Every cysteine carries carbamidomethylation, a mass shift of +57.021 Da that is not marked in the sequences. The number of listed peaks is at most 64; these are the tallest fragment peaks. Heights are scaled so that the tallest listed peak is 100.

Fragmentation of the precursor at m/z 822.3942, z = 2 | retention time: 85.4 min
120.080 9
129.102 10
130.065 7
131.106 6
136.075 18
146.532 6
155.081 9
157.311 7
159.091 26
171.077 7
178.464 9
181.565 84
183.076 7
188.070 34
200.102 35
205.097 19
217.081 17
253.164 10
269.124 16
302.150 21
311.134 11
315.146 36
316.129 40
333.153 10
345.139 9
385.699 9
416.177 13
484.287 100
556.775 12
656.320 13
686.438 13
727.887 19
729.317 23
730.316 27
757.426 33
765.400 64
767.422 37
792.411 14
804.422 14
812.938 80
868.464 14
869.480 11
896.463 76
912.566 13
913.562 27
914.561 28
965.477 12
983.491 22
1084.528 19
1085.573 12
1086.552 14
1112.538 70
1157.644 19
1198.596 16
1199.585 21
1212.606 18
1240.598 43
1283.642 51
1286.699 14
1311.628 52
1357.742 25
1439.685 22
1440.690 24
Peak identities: y1 at 205.097; y2 at 333.153; b4 at 484.287; b6 at 767.422; b7 at 896.463; b8 at 983.491; b9 at 1112.538; b9++ at 556.775; b10 at 1240.598; b11 at 1311.628; b11++ at 656.320; b12 at 1439.685; y2-H2O at 315.146; y2-NH3 at 316.129; y6-H2O at 730.316; b2-NH3 at 253.164; b8-H2O at 965.477; a7 at 868.464; a10 at 1212.606; a11 at 1283.642; internal-SEQ at 345.139; internal-SEQA at 416.177; immonium W at 159.091; b12 isotope at 1440.690
Best candidate: IRVDPWESEQAQW (confidence 99%)
Modified residues: none | Error: -0.1 ppm | Intensity explained: 49% | Backbone bonds with an ion: 8 of 12 | Precursor neutral mass: 1642.774 Da | Residues the ladder does not order: I1-D4, P5-W6

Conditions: Sampled organism(s): Homo sapiens. The proteins were cleaved with chymotrypsin. Fragment spectra were generated by HCD and measured on Orbitrap Eclipse.